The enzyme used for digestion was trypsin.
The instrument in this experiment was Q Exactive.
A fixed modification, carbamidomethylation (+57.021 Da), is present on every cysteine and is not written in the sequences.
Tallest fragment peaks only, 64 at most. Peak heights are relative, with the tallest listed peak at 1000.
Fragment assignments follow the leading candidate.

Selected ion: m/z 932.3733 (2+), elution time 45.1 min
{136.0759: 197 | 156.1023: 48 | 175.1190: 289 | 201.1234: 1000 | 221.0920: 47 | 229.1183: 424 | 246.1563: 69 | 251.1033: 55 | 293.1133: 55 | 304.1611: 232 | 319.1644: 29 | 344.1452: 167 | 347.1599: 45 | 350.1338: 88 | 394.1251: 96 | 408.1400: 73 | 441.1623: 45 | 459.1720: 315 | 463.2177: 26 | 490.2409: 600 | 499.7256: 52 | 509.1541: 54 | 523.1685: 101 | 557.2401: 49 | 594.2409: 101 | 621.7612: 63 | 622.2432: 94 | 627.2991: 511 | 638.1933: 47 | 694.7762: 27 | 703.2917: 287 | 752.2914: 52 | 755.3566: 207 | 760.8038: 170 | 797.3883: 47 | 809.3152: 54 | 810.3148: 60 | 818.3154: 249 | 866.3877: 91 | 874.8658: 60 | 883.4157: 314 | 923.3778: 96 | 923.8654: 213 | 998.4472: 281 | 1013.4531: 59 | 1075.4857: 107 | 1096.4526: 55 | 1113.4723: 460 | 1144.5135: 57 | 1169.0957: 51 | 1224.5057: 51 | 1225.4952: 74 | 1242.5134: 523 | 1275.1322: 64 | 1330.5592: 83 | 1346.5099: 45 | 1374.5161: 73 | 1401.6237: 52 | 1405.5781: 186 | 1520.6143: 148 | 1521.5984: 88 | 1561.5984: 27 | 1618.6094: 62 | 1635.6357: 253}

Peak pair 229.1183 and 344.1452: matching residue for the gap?
With a residue mass of 115.0269, aspartate (D) matches the gap of 115.0269.

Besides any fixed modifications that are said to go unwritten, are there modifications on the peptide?
The answer is no.

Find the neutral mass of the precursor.
It comes to 1862.732 Da, via (m/z − 1.00728) × 2.

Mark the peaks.
- y1 +R, 175.1190
- y2 +E, 304.1611
- y3 +W, 490.2409
- y4 +H, 627.2991
- y5 +Q, 755.3566
- y6 +Q, 883.4157
- y7 +D, 998.4472
- y7^2+, 499.7256
- y8 +D, 1113.4723
- y8^2+, 557.2401
- y9 +E, 1242.5134
- y9^2+, 621.7612
- y10 +Y, 1405.5781
- y10^2+, 703.2917
- y11 +D, 1520.6143
- y11^2+, 760.8038
- y12 +D, 1635.6357
- y12^2+, 818.3154
- y13^2+ +I, 874.8658
- b2 +DI, 229.1183
- b3 +D, 344.1452
- b4 +D, 459.1720
- b11, 1374.5161
- y6-NH3, 866.3877
- y8-NH3, 1096.4526
- y9-H2O, 1224.5057
- y9-NH3, 1225.4952
- y10-NH3^2+, 694.7762
- y11-NH3^2+, 752.2914
- y12-NH3, 1618.6094
- y12-H2O^2+, 809.3152
- b4-H2O, 441.1623
- a2, 201.1234
- a11, 1346.5099
- precursor-H2O^2+, 923.3778
- precursor-NH3^2+, 923.8654
- int. YE, 293.1133
- int. DDY, 394.1251
- int. DYE, 408.1400
- int. DDYE, 523.1685
- immonium Y, 136.0759

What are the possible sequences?
DIDDYEDDQQHWER
Conf.: 0.99

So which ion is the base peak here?
The signal at m/z 201.1234 is annotated a2: the first 2 residues (DI), charge 1+, minus CO.

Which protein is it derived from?
Glucan biosynthesis protein (F7D13_14380, A0ABX6EL32, Methylocystis rosea), residues 336 to 349 (other genes whose proteins hold it: 1).